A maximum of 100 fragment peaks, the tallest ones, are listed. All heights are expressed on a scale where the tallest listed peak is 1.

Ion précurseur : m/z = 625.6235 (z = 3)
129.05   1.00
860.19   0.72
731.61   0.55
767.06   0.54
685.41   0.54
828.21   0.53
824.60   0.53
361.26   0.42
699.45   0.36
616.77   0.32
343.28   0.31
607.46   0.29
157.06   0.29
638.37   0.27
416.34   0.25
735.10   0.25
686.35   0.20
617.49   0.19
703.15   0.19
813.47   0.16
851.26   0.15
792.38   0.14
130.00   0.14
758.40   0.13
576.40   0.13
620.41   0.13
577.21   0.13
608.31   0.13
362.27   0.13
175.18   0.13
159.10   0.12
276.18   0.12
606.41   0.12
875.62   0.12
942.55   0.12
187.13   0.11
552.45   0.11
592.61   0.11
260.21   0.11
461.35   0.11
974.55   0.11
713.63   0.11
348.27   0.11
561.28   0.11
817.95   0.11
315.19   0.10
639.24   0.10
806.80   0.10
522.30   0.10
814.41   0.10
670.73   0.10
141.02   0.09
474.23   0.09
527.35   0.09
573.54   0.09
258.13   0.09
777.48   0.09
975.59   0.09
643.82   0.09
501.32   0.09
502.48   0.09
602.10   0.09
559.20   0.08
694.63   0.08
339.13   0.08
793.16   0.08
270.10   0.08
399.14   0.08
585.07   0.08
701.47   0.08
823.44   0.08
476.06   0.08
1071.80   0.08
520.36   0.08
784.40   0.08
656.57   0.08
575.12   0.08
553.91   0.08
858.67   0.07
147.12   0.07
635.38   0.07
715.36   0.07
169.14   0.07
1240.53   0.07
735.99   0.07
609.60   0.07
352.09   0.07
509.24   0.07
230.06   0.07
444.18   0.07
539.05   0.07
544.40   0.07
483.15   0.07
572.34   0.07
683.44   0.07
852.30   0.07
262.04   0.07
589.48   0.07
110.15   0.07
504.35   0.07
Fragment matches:
- y1, 175.18
- y3, 416.34
- y6, 685.41
- y7, 813.47
- y8, 942.55
- y11(2+), 638.37
- y12(2+), 703.15
- y13(2+), 731.61
- y14(2+), 767.06
- y15(2+), 824.60
- y16(2+), 860.19
- b4, 343.28
- b13-18(2+), 635.38
- a2, 129.05
- a4, 315.19
- a7, 572.34
- b2 or y1-18, 157.06
- y6 13C, 686.35
- y7 13C, 814.41
Likeliest peptide: GVADAGEGM[Oxidation]EEKPGDIQR
Confidence in the match: very strong
Formula: C75H123N23O31S | Calculated mass: 1873.8476 Da | Precursor mass error: +0.6 ppm | Explained intensity: 40% | Backbone bonds with an ion: 11 of 17 | Source protein: Uncharacterized protein (TGME49_217680, S8EUV4) | Residues: 763-780 | Taxon: Toxoplasma gondii | Precursor neutral mass: 1873.849 Da | Order not fixed by the main ion series: G1-V2, G8-E10, P13-D15, I16-Q17

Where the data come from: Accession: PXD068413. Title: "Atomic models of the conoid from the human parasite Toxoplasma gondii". The sample is from Toxoplasma gondii. Cryo-EM structures of the Toxoplasma gondii conoid complexes were determined and conoid proteins identified. Proteomics of isolated conoid preparations (gel-separated, pooled sections) supported protein identification; a single run is deposited. The proteins had been digested by trypsin. MS used: Orbitrap Eclipse. Low-resolution MS/MS; allow 0.5 m/z on fragment masses.